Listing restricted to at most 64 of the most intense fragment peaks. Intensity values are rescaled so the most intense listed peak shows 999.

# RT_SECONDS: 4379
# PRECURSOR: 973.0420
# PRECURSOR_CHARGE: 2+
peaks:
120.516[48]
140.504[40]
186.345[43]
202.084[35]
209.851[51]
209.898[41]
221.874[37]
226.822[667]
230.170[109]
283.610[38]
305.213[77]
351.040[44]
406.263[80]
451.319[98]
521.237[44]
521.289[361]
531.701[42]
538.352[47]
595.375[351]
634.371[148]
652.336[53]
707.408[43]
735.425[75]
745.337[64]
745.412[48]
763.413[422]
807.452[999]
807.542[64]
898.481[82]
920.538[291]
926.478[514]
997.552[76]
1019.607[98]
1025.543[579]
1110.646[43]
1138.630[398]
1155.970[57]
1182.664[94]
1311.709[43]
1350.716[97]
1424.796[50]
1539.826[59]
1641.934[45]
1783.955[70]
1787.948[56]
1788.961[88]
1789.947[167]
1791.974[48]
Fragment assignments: {"451.319": "y1", "538.352": "y2", "595.375": "y3", "807.452": "y5", "920.538": "y6", "1019.607": "y7", "1182.664": "y8", "1311.709": "y9", "1424.796": "y10", "1539.826": "y11", "406.263": "b1", "521.289": "b2", "634.371": "b3", "763.413": "b4", "926.478": "b5", "1025.543": "b6", "1138.630": "b7", "1350.716": "b9", "745.412": "b4-18", "735.425": "a4", "898.481": "a5", "997.552": "a6", "305.213": "whole tag"}
ID: (tmtpro)-TDLEYVLPDGSK(tmtpro)
Match confidence: high
Mods: a TMTpro tag on the N-terminus and a TMTpro tag on K12; Formula: C75[13C]14H143N15[15N]4O28; Precursor mass error: -0.3 ppm; Intensity explained: 71%; Bond coverage: 10 of 11; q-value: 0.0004

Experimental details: The sample was digested using trypsin. Note that the instrument was Orbitrap Fusion Lumos.